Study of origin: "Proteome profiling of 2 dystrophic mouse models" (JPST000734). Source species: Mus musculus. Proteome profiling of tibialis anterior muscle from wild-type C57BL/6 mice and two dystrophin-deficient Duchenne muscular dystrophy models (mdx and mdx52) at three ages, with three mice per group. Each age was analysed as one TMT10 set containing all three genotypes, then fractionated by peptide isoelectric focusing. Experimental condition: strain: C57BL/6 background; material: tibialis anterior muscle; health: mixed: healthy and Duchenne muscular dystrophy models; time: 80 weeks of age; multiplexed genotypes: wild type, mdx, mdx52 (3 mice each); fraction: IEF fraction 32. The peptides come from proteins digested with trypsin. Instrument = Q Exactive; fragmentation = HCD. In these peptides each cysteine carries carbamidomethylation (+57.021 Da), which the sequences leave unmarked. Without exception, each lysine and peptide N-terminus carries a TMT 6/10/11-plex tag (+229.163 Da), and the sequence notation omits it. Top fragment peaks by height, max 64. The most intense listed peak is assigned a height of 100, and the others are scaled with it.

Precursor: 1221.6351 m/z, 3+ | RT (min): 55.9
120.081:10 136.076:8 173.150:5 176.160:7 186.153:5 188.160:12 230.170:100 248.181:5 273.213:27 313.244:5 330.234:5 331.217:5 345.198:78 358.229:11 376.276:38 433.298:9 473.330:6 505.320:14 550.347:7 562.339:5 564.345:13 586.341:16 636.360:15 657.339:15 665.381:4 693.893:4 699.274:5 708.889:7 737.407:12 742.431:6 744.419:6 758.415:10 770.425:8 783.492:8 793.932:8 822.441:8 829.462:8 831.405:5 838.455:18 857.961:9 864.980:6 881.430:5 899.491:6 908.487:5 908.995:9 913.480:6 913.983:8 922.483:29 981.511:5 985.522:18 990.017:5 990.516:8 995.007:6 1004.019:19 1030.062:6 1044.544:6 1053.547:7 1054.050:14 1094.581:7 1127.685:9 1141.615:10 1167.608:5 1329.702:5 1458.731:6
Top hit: DPTNIKW(+15.99)GEAGAEYVVESTGVFTTMEK, 0.90
Calculated monoisotopic mass: 3661.8794 Da; Explained intensity: 71%; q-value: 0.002
Fragment ions: 120.081 = imm F; 136.076 = imm Y; 230.170 = tag ion; 345.198 = b1+; 376.276 = y1+; 505.320 = y2+; 564.345 = b6++; 636.360 = y3+; 657.339 = b4+; 665.381 = b7++; 693.893 = b8++; 737.407 = y4+; 742.431 = a5+; 758.415 = b9++; 770.425 = b5+; 783.492 = internal-PTNIK; 793.932 = b10++; 822.441 = b11++; 838.455 = y5+; 857.961 = b12++; 913.480 = b13-H2O++; 913.983 = b13-H2O++ isotope; 922.483 = b13++; 985.522 = y6+; 995.007 = b14-H2O++; 1004.019 = b14++; 1044.544 = b15-H2O++; 1053.547 = b15++; 1054.050 = b15++ isotope; 1094.581 = b16-NH3++; 1127.685 = b6+; 1141.615 = y8+; 1167.608 = b17++; 1329.702 = y10+; 1458.731 = y11+